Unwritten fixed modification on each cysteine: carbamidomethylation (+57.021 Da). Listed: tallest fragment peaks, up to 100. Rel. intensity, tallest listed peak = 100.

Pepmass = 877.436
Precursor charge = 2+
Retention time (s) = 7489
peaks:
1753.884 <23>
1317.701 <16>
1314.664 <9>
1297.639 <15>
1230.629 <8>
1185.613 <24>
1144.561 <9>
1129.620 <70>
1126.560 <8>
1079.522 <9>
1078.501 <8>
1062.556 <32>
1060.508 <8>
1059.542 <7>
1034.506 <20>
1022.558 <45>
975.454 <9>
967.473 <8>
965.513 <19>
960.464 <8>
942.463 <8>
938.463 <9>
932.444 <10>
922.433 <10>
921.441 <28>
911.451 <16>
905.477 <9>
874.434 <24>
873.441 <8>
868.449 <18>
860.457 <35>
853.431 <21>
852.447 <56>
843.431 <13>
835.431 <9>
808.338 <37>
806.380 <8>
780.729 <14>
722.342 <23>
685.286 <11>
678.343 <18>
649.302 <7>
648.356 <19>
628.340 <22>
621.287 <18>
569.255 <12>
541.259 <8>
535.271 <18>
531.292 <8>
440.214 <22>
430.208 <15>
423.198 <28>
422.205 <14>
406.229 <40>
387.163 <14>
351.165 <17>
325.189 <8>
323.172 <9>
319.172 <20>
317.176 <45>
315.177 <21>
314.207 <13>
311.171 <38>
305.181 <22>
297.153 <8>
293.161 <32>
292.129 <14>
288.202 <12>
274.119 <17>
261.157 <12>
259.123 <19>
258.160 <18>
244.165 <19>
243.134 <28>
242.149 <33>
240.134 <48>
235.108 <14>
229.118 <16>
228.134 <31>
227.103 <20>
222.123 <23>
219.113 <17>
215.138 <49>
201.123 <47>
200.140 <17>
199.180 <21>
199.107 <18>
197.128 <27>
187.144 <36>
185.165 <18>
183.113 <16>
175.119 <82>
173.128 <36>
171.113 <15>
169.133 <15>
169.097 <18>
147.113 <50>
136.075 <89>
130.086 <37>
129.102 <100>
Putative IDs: {"(-17.03)-QKAEEYGIGFLETSAK": "99%"}
Mods: cyclisation to pyroglutamate on the N-terminus
Explained intensity: 36%
Cleavages seen: 11 of 15
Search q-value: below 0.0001
Species: Schistosoma mansoni
Order taken from the database: Q1-K2, G7-I8, G9-F10, S14-A15
Assigned peaks:
* 129.10 = y1-18
* 130.09 = y1-17
* 136.08 = imm Y
* 147.11 = y1
* 200.14 = y2-18
* 201.12 = y2-17
* 222.12 = b2-18
* 228.13 = int(GIG)
* 240.13 = b2
* 293.16 = b3-18
* 305.18 = y3
* 311.17 = b3
* 406.23 = y4
* 422.21 = b4-18
* 440.21 = b4
* 535.27 = y5
* 541.26 = a5
* 569.26 = b5
* 648.36 = y6
* 852.45 = y8
* 1022.56 = y10
* 1185.61 = y11
* 1297.64 = y12-17
* 1314.66 = y12

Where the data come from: Taxonomy: Schistosoma mansoni. The sample: material: male head; time: adult, 45 days after mouse infection; sex: male. Proteolytic enzyme: trypsin.